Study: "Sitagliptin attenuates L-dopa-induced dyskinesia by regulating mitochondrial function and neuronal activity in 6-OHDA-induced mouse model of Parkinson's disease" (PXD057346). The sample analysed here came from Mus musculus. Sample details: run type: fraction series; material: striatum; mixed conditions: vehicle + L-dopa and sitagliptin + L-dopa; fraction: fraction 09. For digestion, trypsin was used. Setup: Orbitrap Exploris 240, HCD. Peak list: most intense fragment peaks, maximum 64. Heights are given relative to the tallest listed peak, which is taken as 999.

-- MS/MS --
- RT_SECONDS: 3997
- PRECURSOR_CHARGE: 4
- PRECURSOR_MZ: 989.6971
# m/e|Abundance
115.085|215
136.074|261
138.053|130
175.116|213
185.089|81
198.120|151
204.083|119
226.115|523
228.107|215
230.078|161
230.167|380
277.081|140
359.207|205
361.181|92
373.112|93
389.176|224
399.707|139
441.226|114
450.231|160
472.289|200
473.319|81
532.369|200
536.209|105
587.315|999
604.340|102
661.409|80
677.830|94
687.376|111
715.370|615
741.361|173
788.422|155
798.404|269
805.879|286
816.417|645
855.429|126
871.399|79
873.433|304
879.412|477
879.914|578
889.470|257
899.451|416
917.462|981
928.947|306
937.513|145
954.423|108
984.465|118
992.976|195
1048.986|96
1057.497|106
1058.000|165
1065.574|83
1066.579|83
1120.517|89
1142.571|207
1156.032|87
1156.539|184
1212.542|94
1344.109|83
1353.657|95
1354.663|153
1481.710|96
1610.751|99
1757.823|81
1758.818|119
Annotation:
175.116  y1+
532.369  y2+
661.409  y3+
937.513  y5+
1065.574  y6+
1353.657  y8+
1481.710  y9+
741.361  y9++
1610.751  y10+
805.879  y10++
1757.823  y11+
879.412  y11++
928.947  y12++
992.976  y13++
1057.497  y14++
359.207  b1+
472.289  b2+
587.315  b3+
715.370  b4+
816.417  b5+
917.462  b6+
1142.571  b8+
984.465  y13-NH3++
1048.986  y14-NH3++
798.404  b5-H2O+
899.451  b6-H2O+
687.376  a4+
788.422  a5+
889.470  a6+
198.120  int PQ-CO
226.115  int PQ
277.081  int M(ox)E
389.176  int PQY
536.209  int PQYM(ox)
136.074  immonium Y
230.167  tag ion
879.914  y11++ iso1
1058.000  y14++ iso1
1066.579  y6+ iso1
1354.663  y8+ iso1
1758.818  y11+ iso1
Putative peptide: (tmt)-ELDQTTPQYM(ox)ENM(ox)EQVFEQC(cam)QQFEEK(tmt)R
Confidence: almost certain
Alternatives: none
Chemical formula: C162[13C]8H261N41[15N]2O59S3
Theoretical neutral mass: 3954.8116 Da
Precursor mass error: -13.2 ppm
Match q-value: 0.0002
Protein: Protein kinase C and casein kinase substrate in neurons protein 2 (Pacsin2, Q9WVE8)
Organism: Mus musculus
Precursor neutral mass: 3954.759 Da
Stretches of unproven order: P7-Q8, Y9-M13, C20-Q21, F23-E24